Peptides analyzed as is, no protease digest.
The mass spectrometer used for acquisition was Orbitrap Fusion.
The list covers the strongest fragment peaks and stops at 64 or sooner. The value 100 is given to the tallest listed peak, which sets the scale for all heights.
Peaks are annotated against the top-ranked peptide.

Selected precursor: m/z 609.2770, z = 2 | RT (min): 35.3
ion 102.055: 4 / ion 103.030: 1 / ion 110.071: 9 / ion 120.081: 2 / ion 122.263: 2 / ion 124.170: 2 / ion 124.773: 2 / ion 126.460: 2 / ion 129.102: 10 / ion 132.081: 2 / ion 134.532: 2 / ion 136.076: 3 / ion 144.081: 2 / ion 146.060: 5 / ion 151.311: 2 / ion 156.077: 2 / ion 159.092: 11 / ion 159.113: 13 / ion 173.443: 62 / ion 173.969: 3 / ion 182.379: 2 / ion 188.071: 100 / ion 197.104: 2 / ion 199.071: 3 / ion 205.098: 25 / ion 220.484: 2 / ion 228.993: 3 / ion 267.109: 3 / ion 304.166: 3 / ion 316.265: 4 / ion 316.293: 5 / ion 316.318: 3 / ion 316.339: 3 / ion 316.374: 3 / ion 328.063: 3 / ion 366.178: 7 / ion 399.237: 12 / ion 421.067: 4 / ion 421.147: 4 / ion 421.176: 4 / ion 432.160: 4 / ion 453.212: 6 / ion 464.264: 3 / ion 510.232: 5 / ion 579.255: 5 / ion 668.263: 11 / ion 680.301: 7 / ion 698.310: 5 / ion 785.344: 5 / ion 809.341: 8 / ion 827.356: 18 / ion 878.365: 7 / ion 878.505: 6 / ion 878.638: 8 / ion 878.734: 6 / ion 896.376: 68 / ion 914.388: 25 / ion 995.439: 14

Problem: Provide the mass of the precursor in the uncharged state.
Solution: 1216.539 Da, obtained as 2 × (m/z − 1.00728).

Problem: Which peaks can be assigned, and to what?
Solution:
205.098,y1
304.166,y2
366.178,b3
453.212,b4
510.232,b5
698.310,b7
827.356,b8
914.388,b9
579.255,b6-18
680.301,b7-18
809.341,b8-18
896.376,b9-18
995.439,b10-18
102.055,immonium E
110.071,immonium H
159.092,immonium W

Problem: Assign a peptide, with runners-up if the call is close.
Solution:
  VEHSGSTESVW	confident